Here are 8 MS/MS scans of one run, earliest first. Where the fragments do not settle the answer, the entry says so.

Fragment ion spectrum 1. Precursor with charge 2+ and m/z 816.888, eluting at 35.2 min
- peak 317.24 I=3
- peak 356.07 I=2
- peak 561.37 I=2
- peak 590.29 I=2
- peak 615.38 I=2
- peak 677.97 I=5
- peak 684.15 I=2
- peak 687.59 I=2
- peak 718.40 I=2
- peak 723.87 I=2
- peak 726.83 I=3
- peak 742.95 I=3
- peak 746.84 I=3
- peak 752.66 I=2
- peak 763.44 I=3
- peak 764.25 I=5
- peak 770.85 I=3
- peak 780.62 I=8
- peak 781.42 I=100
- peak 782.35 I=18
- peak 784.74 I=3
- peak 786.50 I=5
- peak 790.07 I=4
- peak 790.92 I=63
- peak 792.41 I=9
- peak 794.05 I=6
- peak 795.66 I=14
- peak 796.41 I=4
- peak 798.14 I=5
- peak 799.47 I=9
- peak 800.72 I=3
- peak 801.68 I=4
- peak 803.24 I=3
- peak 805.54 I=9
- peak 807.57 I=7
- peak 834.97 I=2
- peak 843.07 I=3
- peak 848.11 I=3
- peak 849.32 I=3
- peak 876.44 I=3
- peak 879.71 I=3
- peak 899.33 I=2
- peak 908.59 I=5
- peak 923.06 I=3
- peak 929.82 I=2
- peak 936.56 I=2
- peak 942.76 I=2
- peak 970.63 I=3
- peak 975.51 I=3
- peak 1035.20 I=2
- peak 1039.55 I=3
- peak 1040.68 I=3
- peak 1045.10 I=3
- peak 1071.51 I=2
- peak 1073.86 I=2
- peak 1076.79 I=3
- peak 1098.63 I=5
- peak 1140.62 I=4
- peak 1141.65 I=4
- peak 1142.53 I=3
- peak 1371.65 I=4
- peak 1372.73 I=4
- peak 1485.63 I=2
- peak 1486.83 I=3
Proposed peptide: FIAC[Carbamidomethyl]TMSMELMGIK via the M+1 peak - fairly high, 90%
Backbone bonds with an ion: 9 of 13
Observed mass: 1631.761 Da (M+1 peak)
Residues the ladder does not order: A3-C4, S7-E9, L10-M11
Labelled peaks: {"y8": 908.59, "y10": 1140.62, "b12": 1372.73, "y12": 1371.65, "y3": 317.24, "y9": 1039.55, "y13++": 742.95, "b13": 1485.63, "b9": 1071.51, "y5": 561.37}

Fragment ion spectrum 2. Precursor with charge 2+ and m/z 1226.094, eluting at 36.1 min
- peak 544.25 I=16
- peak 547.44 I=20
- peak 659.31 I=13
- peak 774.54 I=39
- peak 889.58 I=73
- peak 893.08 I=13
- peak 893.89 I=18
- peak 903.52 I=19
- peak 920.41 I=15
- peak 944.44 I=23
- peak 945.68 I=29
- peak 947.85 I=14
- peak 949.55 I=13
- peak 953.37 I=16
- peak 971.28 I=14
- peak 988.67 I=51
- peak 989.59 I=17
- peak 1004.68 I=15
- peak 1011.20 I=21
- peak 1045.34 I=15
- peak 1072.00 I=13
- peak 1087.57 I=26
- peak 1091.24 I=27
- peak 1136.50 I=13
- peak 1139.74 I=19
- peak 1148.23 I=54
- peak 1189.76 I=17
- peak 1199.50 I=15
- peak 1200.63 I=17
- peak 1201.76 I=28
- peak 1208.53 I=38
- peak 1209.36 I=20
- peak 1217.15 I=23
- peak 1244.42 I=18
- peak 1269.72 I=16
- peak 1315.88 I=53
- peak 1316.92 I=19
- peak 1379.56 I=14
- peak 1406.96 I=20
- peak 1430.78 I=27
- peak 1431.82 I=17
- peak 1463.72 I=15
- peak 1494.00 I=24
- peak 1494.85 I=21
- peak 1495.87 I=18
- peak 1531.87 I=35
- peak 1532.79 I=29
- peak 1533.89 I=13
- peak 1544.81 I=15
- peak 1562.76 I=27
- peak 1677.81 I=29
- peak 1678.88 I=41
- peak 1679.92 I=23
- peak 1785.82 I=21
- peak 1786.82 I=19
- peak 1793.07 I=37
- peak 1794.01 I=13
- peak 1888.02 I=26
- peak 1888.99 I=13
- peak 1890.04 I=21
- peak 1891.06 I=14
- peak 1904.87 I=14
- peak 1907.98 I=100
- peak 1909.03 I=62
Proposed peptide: GVNC[Carbamidomethyl]IN[Deamidated]NFTDNNVVDNLSTVLK - medium, 65% / GVNC[Carbamidomethyl]INN[Deamidated]FTDNNVVDNLSTVLK - very low, 30%
Observed mass: 2450.173 Da
Labelled peaks (top candidate): {"y17": 1907.98, "y8": 889.58, "y17 M+1": 1909.03, "y20++": 1148.23, "y12": 1315.88, "y9": 988.67, "y15": 1678.88, "y7": 774.54, "y16": 1793.07, "y14": 1531.87, "y14 M+1": 1532.79, "y17-H2O++": 945.68, "b15": 1677.81, "y11": 1201.76, "y19++": 1091.24, "y13": 1430.78, "b14": 1562.76, "y10": 1087.57, "precursor-H2O++": 1217.15, "y15 M+1": 1679.92, "y18++": 1011.20, "y17-H2O": 1890.04, "y5": 547.44, "b8-NH3": 903.52, "y12 M+1": 1316.92, "y9 M+1": 989.59, "y13 M+1": 1431.82, "b5": 544.25, "b13": 1463.72, "b8": 920.41, "b14-H2O": 1544.81, "b17": 1904.87, "y17-H2O M+1": 1891.06, "b6": 659.31, "b10": 1136.50, "y16 M+1": 1794.01}

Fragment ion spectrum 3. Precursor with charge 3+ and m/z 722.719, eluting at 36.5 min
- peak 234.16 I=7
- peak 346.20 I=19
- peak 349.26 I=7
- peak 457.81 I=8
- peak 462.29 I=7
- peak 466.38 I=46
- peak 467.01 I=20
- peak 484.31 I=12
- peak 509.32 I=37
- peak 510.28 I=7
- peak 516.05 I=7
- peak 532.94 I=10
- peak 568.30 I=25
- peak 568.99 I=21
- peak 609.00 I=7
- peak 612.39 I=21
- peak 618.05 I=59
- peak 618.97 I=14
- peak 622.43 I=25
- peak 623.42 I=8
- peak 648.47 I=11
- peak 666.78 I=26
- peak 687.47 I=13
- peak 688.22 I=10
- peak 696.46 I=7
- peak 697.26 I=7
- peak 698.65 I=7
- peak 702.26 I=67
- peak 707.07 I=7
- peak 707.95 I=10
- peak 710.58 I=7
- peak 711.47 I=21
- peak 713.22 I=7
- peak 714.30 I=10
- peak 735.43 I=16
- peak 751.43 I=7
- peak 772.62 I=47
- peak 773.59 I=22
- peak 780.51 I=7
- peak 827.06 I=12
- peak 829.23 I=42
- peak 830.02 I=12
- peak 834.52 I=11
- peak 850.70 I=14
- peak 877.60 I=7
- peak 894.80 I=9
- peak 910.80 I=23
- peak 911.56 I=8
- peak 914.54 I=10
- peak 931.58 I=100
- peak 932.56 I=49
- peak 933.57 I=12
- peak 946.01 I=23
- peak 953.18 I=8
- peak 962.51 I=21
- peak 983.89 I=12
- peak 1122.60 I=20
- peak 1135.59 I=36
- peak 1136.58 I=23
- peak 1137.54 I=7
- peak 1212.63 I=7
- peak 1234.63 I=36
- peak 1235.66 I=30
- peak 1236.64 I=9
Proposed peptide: YLMTLEGGGAAAVPLVLYGNR via the M+1 peak - fairly high, 90%
Backbone bonds with an ion: 6 of 20
Observed mass: 2165.135 Da (M+1 peak)
Residues the ladder does not order: Y1-E6, G7-A11, L15-Y18, G19-R21
Labelled peaks: {"y8": 931.58, "b13++": 618.05, "y8 M+1": 932.56, "y16++ or b16++": 772.62, "y8++": 466.38, "y17++ or b17++": 829.23, "y4 or b4": 509.32, "b13": 1234.63, "b12": 1135.59, "b13 M+1": 1235.66, "b14++": 666.78, "b12++": 568.30, "b12 M+1": 1136.58, "b18++": 910.80, "y3": 346.20, "y7": 834.52, "y15++": 707.95, "y8-NH3": 914.54, "b11++": 532.94, "a7": 780.51, "b6": 751.43, "y9++": 516.05, "b13-H2O++": 609.00}

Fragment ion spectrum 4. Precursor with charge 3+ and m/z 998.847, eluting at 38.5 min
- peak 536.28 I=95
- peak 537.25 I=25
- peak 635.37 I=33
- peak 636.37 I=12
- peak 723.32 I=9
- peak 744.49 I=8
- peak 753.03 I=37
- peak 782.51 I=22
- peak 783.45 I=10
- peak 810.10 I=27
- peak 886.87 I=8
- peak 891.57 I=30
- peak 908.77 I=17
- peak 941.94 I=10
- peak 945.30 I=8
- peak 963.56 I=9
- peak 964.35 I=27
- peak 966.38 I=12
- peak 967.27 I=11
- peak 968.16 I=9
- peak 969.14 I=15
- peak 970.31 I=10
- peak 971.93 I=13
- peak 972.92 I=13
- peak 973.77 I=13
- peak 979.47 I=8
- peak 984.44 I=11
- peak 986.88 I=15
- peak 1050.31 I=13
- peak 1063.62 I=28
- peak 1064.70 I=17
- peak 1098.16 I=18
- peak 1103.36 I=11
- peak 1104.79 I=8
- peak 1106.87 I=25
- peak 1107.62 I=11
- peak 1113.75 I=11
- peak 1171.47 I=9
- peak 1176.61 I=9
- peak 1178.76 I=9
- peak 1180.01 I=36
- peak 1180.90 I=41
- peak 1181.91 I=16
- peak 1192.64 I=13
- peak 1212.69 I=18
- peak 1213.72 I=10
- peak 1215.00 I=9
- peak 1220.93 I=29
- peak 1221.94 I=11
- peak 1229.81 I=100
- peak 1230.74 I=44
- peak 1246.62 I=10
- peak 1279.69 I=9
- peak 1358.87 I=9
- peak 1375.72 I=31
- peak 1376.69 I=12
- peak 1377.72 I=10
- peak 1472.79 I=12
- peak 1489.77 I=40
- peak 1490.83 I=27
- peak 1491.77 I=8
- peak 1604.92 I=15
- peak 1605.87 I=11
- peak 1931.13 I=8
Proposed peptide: TVGILNGIDETVYNPQTDPALFVPYTR via the M+1 peak - fairly high, 90%
Backbone bonds with an ion: 11 of 26
Observed mass: 2993.519 Da (M+1 peak)
Residues the ladder does not order: T1-I8, D9-V12, P15-Q16, P19-A20, P24-R27
Labelled peaks: {"b23++": 1229.81, "y4": 536.28, "b14": 1489.77, "y13++": 753.03, "b22++": 1180.01, "y5": 635.37, "b13": 1375.72, "y15++": 891.57, "y9": 1063.62, "y14++": 810.10, "b14 M+1": 1490.83, "b21++": 1106.87, "y4 M+1": 537.25, "y6": 782.51, "b12": 1212.69, "y9 M+1": 1064.70, "b17++": 908.77, "b20++": 1050.31, "b18++ or y8": 966.38, "b14-NH3": 1472.79, "y5 M+1": 636.37, "b13 M+1": 1376.69, "y19++": 1113.75, "y6 M+1": 783.45, "y22-H2O++": 1246.62, "b12 M+1": 1213.72, "y11": 1279.69, "y10": 1178.76, "b18": 1931.13}

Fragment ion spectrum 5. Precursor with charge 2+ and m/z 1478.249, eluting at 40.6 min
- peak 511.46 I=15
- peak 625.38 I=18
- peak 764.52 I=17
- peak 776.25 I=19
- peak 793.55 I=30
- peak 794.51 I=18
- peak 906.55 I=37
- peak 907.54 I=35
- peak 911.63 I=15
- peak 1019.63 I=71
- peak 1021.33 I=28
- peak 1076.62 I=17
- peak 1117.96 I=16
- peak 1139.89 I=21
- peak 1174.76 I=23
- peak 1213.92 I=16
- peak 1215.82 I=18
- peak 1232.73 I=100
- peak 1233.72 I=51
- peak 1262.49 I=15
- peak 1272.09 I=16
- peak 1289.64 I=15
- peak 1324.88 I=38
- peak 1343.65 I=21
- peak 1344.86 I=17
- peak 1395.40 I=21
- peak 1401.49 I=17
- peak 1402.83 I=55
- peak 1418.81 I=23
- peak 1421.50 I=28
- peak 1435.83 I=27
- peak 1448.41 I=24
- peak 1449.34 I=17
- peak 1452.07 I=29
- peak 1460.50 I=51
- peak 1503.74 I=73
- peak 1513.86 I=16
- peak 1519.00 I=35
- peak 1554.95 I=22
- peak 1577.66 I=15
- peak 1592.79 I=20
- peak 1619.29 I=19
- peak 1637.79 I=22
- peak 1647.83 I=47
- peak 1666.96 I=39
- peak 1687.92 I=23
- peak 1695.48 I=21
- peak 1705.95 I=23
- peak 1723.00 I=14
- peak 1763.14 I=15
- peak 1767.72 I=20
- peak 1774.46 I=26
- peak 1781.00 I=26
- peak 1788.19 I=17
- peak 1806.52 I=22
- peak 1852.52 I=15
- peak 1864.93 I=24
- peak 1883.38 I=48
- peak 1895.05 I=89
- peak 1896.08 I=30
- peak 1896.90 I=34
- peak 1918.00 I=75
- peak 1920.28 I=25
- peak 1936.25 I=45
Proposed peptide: ELIANTASFINNYTGLNVLLQGDMGTGK via the M+1 peak - fairly high, 90%
Backbone bonds with an ion: 9 of 27
Observed mass: 2954.483 Da (M+1 peak)
Residues the ladder does not order: E1-I10, G15-L16, N17-V18, Q21-K28
Labelled peaks: {"y12": 1232.73, "y18": 1895.05, "b18-H2O": 1918.00, "y15": 1503.74, "y10": 1019.63, "y14": 1402.83, "y12 M+1": 1233.72, "y16": 1666.96, "y9": 906.55, "y8": 793.55, "y18 M+1": 1896.08, "y17": 1781.00, "b11": 1174.76, "b16-NH3": 1705.95, "b15-NH3": 1592.79, "b6-NH3": 625.38, "y8 M+1": 794.51, "b16": 1723.00}

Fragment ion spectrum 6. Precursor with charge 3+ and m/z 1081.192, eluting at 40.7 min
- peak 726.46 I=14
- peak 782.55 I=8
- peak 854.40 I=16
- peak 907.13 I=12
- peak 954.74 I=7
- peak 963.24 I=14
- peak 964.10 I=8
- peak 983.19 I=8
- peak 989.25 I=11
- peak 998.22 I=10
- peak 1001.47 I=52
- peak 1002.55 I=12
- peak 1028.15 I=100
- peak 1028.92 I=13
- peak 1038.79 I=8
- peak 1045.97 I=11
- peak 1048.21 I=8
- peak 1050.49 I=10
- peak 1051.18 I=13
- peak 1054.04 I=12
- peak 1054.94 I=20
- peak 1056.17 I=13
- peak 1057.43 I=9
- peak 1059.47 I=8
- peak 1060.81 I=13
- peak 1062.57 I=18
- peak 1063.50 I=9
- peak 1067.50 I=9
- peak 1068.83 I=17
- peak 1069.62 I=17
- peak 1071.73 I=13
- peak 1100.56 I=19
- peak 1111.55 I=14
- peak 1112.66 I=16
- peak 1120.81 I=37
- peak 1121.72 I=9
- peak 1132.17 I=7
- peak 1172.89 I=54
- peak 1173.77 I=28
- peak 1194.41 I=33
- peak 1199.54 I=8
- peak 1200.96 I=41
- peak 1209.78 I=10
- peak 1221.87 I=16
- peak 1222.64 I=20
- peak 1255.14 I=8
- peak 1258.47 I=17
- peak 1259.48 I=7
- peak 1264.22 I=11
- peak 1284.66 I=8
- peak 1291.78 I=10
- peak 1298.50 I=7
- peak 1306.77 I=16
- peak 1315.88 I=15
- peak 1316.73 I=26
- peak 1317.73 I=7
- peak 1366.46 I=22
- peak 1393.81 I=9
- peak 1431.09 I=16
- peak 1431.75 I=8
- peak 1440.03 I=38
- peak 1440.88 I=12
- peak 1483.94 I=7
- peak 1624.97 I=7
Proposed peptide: FAVQTPAHINSSAWISDVSEVFQDTFSTR via the M+1 peak - medium, 65% / FAVQTPAHIN[Deamidated]SSAWISDVSEVFQDTFSTR - very low, 20%
Organism: Eubacterium limosum
Observed mass: 3240.554 Da (M+1 peak)
Labelled peaks (top candidate): {"y8": 1001.47, "b26++": 1440.03, "b21++": 1120.81, "b22++": 1194.41, "y11": 1316.73, "b25++": 1366.46, "y9": 1100.56, "b23++": 1258.47, "y7": 854.40, "b24++": 1315.88, "y6": 726.46, "b18++": 963.24, "b21-H2O++": 1111.55, "y8 M+1": 1002.55, "y11 M+1": 1317.73}

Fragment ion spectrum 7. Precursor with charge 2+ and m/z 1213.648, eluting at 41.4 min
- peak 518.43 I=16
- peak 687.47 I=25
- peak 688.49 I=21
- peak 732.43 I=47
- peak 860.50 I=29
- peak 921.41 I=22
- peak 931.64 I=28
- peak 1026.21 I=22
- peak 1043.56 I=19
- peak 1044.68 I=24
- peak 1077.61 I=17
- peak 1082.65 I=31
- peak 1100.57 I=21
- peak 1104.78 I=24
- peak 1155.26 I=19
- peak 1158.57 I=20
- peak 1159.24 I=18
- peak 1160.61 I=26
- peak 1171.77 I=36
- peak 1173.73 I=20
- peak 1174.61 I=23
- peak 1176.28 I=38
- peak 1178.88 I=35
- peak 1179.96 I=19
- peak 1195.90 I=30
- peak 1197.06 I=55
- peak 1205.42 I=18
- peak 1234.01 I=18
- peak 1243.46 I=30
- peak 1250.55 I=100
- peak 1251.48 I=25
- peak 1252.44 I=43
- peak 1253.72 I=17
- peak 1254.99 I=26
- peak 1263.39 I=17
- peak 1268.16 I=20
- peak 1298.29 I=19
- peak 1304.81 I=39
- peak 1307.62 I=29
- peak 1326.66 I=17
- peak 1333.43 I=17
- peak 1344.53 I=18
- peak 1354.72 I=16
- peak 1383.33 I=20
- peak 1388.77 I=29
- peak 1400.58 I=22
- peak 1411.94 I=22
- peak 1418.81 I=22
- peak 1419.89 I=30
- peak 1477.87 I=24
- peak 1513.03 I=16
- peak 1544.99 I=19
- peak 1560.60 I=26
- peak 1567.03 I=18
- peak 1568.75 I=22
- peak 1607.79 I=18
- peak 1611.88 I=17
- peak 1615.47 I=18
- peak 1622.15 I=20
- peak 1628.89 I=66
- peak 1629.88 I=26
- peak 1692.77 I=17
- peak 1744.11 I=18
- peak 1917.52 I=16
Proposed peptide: LLLVEDNPLNMEIAQTILEEK via the M+1 peak - fairly high, 90% / LLLVEDN[Deamidated]PLNMEIAQTILEEK - very low, 10%
Backbone bonds with an ion: 10 of 20
Observed mass: 2425.281 Da (M+1 peak)
Residues the ladder does not order: V4-N7, P8-L9, T16-I17, L18-K21
Labelled peaks (top candidate): {"y14": 1628.89, "y6": 732.43, "b11": 1252.44, "y11": 1304.81, "y7": 860.50, "y8": 931.64, "y14 M+1": 1629.88, "b13-NH3": 1477.87, "y9": 1044.68, "y12": 1418.81, "y10": 1173.73, "y18++": 1043.56, "y14-NH3": 1611.88, "y4": 518.43}

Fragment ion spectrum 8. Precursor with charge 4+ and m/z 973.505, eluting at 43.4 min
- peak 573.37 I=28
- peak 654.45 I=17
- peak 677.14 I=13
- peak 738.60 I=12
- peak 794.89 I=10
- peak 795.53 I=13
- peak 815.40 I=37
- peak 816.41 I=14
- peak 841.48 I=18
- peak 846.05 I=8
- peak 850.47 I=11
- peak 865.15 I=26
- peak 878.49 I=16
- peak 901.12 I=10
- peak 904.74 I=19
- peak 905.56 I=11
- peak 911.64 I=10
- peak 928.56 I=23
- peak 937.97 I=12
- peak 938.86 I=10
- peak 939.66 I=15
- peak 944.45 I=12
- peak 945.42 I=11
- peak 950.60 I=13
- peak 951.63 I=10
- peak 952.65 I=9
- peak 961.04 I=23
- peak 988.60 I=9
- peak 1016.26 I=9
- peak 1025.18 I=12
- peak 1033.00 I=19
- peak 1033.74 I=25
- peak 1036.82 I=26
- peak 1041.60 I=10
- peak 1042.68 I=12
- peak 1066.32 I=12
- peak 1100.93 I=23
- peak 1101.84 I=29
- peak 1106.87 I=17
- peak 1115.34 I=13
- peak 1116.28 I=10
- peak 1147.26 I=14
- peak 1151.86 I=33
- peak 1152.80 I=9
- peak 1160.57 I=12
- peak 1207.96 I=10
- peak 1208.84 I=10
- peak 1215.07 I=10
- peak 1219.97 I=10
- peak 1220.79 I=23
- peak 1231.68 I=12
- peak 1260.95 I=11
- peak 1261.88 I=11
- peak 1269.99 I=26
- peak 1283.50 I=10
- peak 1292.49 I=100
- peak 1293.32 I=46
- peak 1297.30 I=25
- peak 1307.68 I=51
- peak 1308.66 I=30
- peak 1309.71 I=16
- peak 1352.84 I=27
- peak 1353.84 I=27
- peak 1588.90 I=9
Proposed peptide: IIAAGAC[Carbamidomethyl]AIDM[Oxidation]GFPAITETYINEVPTLLLNQPDLTK via the M+1 peak - fairly high, 90%
Backbone bonds with an ion: 11 of 35
Observed mass: 3889.991 Da (M+1 peak)
Residues the ladder does not order: I1-I9, D10-G12, P14-I16, T17-E18, T19-Y20, I21-V24, P25-L27, N30-Q31, P32-K36
Labelled peaks: {"y23++": 1292.49, "b13": 1307.68, "y7": 815.40, "y20++": 1151.86, "b13 M+1": 1308.66, "y5": 573.37, "y12": 1352.84, "y12 M+1": 1353.84, "b24++": 1269.99, "y18++": 1036.82, "y8": 928.56, "b20-H2O++": 1033.00, "y16++": 904.74, "b9": 841.48, "y7 M+1": 816.41, "y12++": 677.14, "b12": 1160.57, "b18-H2O++": 901.12, "y9": 1041.60, "b16": 1588.90}

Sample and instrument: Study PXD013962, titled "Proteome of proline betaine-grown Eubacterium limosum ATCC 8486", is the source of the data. Organism(s): Eubacterium limosum. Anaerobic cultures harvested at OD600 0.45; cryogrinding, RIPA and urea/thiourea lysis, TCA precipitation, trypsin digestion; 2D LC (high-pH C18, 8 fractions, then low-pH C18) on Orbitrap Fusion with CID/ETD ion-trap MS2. Protease for the digest: trypsin. The mass spectrometer used for acquisition was Orbitrap Fusion. MS2 resolution: low (0.5 m/z tolerance).